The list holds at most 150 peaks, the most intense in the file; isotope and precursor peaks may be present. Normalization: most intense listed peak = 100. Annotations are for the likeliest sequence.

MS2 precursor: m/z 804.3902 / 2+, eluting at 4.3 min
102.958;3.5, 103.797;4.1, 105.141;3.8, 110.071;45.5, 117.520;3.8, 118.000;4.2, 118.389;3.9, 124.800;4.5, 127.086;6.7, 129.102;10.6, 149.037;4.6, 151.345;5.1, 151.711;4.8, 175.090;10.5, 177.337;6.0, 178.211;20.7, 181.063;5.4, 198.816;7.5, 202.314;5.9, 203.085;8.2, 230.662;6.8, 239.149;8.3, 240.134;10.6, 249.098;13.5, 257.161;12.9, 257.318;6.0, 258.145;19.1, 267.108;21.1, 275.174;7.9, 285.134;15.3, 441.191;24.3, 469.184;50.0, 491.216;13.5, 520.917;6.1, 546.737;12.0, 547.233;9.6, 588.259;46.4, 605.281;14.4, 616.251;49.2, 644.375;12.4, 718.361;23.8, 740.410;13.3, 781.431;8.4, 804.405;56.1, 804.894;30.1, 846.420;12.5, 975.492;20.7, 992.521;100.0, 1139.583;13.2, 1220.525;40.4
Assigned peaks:
m/z 275.174: y2 +QK
m/z 644.375: y5 +QQL
m/z 781.431: y6 +H
m/z 992.521: y8 +PN
m/z 1139.583: y9 +F
m/z 203.085: b2 +AM
m/z 469.184: b4 +EH
m/z 616.251: b5 +F
m/z 546.737: b9^2+
m/z 1220.525: b10 +Q
m/z 129.102: y1-H2O
m/z 257.161: y2-H2O
m/z 258.145: y2-NH3
m/z 975.492: y8-NH3
m/z 175.090: a2
m/z 441.191: a4
m/z 588.259: a5
m/z 249.098: EH-H2O internal
m/z 267.108: EH internal
m/z 285.134: HF internal
m/z 605.281: PNHQQ internal
m/z 718.361: PNHQQL internal
m/z 110.071: Imm-H
Match: AMEHFPNHQQLQK
P(correct): 99%
Molecular formula: C70H106N22O20S
Theoretical neutral mass: 1606.7674 Da
Backbone bonds with an ion: 8 of 12
Neutral mass: 1606.766 Da

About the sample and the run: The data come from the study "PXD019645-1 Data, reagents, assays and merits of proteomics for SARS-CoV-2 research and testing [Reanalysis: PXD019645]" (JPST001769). Proteins were digested with trypsin. Measured on Orbitrap Fusion Lumos.